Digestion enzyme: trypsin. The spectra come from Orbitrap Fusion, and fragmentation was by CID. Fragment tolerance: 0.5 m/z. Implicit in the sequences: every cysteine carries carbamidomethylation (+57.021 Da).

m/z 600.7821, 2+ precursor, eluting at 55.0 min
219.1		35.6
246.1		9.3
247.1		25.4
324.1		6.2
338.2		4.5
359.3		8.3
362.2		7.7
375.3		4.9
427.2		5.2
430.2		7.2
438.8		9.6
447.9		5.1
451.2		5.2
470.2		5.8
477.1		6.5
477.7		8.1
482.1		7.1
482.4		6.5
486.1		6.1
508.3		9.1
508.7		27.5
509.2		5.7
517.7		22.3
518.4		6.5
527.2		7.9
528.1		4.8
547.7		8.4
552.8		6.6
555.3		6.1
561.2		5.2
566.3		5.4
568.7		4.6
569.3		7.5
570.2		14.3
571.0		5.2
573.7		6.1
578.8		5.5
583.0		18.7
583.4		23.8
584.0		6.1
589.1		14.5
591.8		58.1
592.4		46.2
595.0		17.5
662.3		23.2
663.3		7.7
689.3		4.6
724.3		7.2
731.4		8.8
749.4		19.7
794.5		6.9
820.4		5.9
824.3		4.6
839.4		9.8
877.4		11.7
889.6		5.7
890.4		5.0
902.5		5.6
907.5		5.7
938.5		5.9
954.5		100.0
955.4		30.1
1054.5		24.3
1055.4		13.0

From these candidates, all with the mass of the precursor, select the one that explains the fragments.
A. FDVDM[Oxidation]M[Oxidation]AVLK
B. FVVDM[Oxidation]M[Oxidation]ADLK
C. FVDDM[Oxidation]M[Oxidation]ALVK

Candidate C, FVDDM[Oxidation]M[Oxidation]ALVK. A count of matched b and y ions gives 10 for A, 6 for B and 12 for C.

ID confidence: 0.99
What each peak is:
  954.5 y8
  591.8 p-H2O++
  219.1 a2
  247.1 b2
  1054.5 b9
  1055.4 b9 M+1
  839.4 y7
  246.1 y2
  359.3 y3
  477.7 y8++
  362.2 b3
  430.2 y4
  477.1 b4
  824.3 b7-H2O